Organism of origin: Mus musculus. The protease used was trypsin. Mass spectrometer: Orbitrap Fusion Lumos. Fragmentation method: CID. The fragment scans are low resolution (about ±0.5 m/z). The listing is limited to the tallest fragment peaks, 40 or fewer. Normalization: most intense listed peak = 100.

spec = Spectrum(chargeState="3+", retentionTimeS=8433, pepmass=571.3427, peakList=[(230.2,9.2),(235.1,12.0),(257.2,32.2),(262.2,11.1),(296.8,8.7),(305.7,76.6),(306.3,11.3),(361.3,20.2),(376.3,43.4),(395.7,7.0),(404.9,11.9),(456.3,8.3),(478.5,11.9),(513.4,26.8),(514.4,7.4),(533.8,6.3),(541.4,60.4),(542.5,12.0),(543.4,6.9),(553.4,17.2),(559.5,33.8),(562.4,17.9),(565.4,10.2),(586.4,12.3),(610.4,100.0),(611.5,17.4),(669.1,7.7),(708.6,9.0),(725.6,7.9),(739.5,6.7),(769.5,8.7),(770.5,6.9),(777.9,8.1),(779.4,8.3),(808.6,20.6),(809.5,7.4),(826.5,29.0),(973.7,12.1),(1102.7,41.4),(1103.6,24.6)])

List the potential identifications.
#1 [+229.1629]-VLVPSTFEPHK[+229.1629] (confidence 99%)

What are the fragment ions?
| m/z | ion |
|---|---|
| 257.2 | y2++ |
| 305.7 | y3++ |
| 376.3 | y1 |
| 404.9 | b6-H2O++ |
| 478.5 | b7-H2O++ |
| 513.4 | y2 |
| 514.4 | y2 isotope |
| 541.4 | b3 |
| 542.5 | b3 isotope |
| 565.4 | precursor-H2O+++ |
| 586.4 | y8++ |
| 610.4 | y3 |
| 611.5 | y3 isotope |
| 669.1 | b10++ |
| 725.6 | b5 |
| 739.5 | y4 |
| 826.5 | b6 |
| 973.7 | b7 |
| 1102.7 | b8 |
| 1103.6 | b8 isotope |

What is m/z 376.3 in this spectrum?
m/z 376.3 is assigned as y1, that is, the last residue (K), charge 1+.

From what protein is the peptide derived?
Calpain-2 catalytic subunit (Capn2, O08529), residues 483 to 493 (other genes whose proteins hold it: 1).